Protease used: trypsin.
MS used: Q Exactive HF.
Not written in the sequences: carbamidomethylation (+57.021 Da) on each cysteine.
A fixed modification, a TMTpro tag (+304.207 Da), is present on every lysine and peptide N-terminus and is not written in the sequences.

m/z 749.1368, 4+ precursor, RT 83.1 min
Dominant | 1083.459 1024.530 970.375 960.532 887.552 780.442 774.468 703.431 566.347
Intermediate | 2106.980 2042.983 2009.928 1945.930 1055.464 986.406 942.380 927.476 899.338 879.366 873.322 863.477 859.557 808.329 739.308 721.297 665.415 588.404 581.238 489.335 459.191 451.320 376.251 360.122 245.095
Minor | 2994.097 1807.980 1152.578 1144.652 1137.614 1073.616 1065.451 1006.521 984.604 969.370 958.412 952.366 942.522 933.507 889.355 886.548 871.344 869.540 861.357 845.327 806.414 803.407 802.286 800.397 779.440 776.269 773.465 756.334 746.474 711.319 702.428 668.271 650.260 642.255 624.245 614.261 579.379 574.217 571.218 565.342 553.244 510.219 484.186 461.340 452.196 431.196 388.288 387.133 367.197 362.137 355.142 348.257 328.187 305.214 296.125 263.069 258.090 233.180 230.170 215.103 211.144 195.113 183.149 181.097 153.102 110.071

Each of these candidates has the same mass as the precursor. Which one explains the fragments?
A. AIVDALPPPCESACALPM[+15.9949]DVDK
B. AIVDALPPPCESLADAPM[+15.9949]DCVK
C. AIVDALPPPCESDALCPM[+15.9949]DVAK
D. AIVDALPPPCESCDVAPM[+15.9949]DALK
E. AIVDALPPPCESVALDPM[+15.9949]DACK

A, namely AIVDALPPPCESACALPM[+15.9949]DVDK. How many b and y ions match? 16 for A, 10 for B, 10 for C, 10 for D and 10 for E.

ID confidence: 99%
Interpreted peaks: 451.320 (y1) | 566.347 (y2) | 665.415 (y3) | 780.442 (y4) | 927.476 (y5) | 1024.530 (y6) | 1137.614 (y7) | 2009.928 (y15) | 2106.980 (y16) | 376.251 (b1) | 489.335 (b2) | 588.404 (b3) | 703.431 (b4) | 774.468 (b5) | 887.552 (b6) | 984.604 (b7) | 863.477 (y5-CH4SO) | 960.532 (y6-CH4SO) | 1006.521 (y6-H2O) | 1073.616 (y7-CH4SO) | 1144.652 (y8-CH4SO) | 1945.930 (y15-CH4SO) | 2042.983 (y16-CH4SO) | 869.540 (b6-H2O) | 348.257 (a1) | 461.340 (a2) | 746.474 (a5) | 859.557 (a6) | 183.149 (int LP-CO) | 195.113 (int PP) | 211.144 (int LP) | 215.103 (int VD) | 245.095 (int PM[+15.9949]) | 258.090 (int PC) | 263.069 (int M[+15.9949]D) | 328.187 (int IVD) | 355.142 (int PPC) | 360.122 (int PM[+15.9949]D) | 362.137 (int M[+15.9949]DV) | 387.133 (int PCE) | 452.196 (int PPPC) | 459.191 (int PM[+15.9949]DV) | 484.186 (int PPCE) | 571.218 (int PPCES) | 574.217 (int PM[+15.9949]DVD) | 581.238 (int PPPCE) | 642.255 (int PPCESA) | 668.271 (int PPPCES) | 305.214 (whole tag)